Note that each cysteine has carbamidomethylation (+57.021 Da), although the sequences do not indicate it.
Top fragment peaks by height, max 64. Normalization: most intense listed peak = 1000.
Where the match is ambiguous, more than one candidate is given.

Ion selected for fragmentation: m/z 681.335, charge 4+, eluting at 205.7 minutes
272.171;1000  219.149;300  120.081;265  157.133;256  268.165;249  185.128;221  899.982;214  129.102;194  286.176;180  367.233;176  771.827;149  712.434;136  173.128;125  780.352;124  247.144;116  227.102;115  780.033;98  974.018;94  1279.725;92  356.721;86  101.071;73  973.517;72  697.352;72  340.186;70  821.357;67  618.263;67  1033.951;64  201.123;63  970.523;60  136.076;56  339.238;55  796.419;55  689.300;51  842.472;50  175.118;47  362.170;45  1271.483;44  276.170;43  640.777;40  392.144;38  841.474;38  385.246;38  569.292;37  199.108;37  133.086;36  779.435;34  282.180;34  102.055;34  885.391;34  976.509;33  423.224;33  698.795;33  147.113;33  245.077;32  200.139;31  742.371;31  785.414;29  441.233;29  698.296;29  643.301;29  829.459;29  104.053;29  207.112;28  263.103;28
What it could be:
- ALTVPELTQQVFDAKNM[+15.9949]MAACDPR (confidence 50%)
- ALTVPELTQQVFDAKNMM[+15.9949]AACDPR (confidence 45%)
Labelled peaks under the best match: 175.118 = y1, 272.171 = y2, 618.263 = y5, 689.300 = y6, 640.777 = y11^2, 698.296 = y12^2, 771.827 = y13^2, 821.357 = y14^2, 885.391 = y15^2, 780.033 = y20^3, 185.128 = b2, 286.176 = b3, 385.246 = b4, 268.165 = b3-H2O, 367.233 = b4-H2O, 157.133 = a2, 173.128 = int(TV-CO), 199.108 = int(PE-CO), 200.139 = int(AK), 201.123 = int(TV), 219.149 = int(VF-CO), 227.102 = int(PE), 247.144 = int(VF), 263.103 = int(FD), 340.186 = int(PEL), 362.170 = int(VFD), 441.233 = int(PELT), 569.292 = int(PELTQ), 697.352 = int(PELTQQ), 101.071 = imm. Q, 102.055 = imm. E, 104.053 = imm. M, 120.081 = imm. F, 698.795 = y12^2+i

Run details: Source organism: Homo sapiens. Recorded for this sample: material: breast tumour tissue (FFPE) spiked with super-SILAC mix. Peptides were generated by digestion with trypsin. Fragmentation method: HCD.